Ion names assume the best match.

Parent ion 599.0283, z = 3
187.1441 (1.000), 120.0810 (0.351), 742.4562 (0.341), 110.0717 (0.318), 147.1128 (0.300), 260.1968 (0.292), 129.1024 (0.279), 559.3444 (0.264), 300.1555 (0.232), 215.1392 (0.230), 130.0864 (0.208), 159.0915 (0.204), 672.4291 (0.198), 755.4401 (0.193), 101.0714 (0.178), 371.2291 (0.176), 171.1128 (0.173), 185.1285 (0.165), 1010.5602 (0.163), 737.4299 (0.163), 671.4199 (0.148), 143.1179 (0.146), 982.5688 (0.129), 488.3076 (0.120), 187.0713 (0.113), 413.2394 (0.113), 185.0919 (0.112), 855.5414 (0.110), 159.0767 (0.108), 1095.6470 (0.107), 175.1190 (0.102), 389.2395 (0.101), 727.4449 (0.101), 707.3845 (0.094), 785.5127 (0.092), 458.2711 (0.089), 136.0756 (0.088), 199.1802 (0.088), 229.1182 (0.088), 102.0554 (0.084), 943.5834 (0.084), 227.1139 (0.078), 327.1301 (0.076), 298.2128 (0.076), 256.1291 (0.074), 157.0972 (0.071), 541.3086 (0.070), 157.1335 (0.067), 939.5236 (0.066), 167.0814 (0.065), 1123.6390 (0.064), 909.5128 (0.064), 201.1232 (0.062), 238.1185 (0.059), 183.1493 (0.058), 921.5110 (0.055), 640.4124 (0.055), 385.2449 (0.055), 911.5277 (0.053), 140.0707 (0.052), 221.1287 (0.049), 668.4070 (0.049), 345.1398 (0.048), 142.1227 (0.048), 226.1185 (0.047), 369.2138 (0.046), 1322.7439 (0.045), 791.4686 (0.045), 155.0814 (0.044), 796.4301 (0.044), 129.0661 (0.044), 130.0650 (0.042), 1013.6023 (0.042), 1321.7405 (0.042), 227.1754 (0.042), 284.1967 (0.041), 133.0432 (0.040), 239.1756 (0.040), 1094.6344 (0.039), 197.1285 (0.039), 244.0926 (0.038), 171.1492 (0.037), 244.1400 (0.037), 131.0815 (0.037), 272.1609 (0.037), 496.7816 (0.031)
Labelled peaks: immonium E at 102.0554, y1-H2O at 129.1024, y1-NH3 at 130.0864, internal-SA-CO at 131.0815, internal-AV-CO at 143.1179, y1 at 147.1128, internal-SP-CO at 157.0972, internal-AL-CO at 157.1335, internal-SA at 159.0767, internal-SP-H2O at 167.0814, internal-AV at 171.1128, internal-SP at 185.0919, internal-AL at 185.1285, a2 at 187.1441, b2-H2O at 197.1285, internal-LI-CO at 199.1802, internal-IS at 201.1232, b2 at 215.1392, b4-NH3++ at 221.1287, internal-LI at 227.1754, internal-VE at 229.1182, internal-PSA-H2O at 238.1185, internal-SR at 244.1400, internal-PSA at 256.1291, y2 at 260.1968, internal-SAL at 272.1609, internal-IAV at 284.1967, internal-ALI at 298.2128, internal-AVE at 300.1555, internal-PSAL at 369.2138, y3-H2O at 371.2291, internal-SALI at 385.2449, y3 at 389.2395, internal-IAVE at 413.2394, b4 at 458.2711, y4 at 488.3076, b10-H2O++ at 496.7816, y5 at 559.3444, a6 at 640.4124, b6 at 668.4070, y6 at 672.4291, a7 at 727.4449, b7-H2O at 737.4299, b7 at 755.4401, y7 at 785.5127, a9 at 911.5277, b9-H2O at 921.5110, b9 at 939.5236, y9 at 943.5834, a10 at 982.5688, b10 at 1010.5602, a11 at 1095.6470, b11 at 1123.6390
Ranked matches: {"TISRPLSPSALIAVEIK": "99%"}
Formula: C81H143N21O24; Monoisotopic mass: 1794.0615 Da; Cleavages seen: 13 of 16; Cleavage: one end was not made by the enzyme; Stretches of unproven order: T1-I2, S3-R4, P5-L6

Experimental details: The sample was sourced from Rattus norvegicus. Sample conditions: method: nanoLC-MS/MS, data-dependent acquisition, label-free. For digestion, trypsin was used.